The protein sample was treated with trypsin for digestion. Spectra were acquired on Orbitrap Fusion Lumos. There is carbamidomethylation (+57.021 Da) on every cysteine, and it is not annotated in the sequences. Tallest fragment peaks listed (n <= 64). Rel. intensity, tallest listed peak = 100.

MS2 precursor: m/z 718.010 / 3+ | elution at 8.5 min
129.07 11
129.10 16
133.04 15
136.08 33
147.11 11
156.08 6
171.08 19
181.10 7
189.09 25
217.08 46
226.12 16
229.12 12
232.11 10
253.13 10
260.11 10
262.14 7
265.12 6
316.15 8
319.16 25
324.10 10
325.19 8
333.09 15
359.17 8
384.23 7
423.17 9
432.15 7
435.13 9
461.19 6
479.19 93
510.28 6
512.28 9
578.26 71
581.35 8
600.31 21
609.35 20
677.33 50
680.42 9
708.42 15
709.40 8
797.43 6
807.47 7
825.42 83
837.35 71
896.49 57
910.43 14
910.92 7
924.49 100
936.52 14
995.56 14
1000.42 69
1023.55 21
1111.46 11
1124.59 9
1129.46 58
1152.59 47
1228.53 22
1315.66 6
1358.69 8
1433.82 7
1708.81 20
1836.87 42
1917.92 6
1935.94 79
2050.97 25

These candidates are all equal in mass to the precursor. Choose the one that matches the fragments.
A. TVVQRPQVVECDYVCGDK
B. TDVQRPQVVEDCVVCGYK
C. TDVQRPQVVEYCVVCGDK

Best fit: C
Totals of matched b and y ions: 6 for A, 16 for B and 23 for C.

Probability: 0.99
Fragment assignments: y1-18 129.10, immonium C(cam) 133.04, immonium Y 136.08, y1 147.11, a2 189.09, b2 217.08, internal PQ 226.12, internal VE 229.12, internal CV-28 232.11, internal CV 260.11, y2 262.14, b3 316.15, y3 319.16, internal YC 324.10, internal PQV 325.19, internal CGD 333.09, internal CVV 359.17, internal VQR 384.23, internal YCV 423.17, internal VCGD 432.15, y4 479.19, internal QRPQ 510.28, b9^2 512.28, y5 578.26, b5 600.31, y6 677.33, a7 797.43, b7 825.42, y7 837.35, a8 896.49, y15-17^2 910.43, b8 924.49, a9 995.56, y8 1000.42, b9 1023.55, y9-18 1111.46, y9 1129.46, b10 1152.59, y10 1228.53, b11 1315.66, y14 1708.81, y15 1836.87, y16-18 1917.92, y16 1935.94, y17 2050.97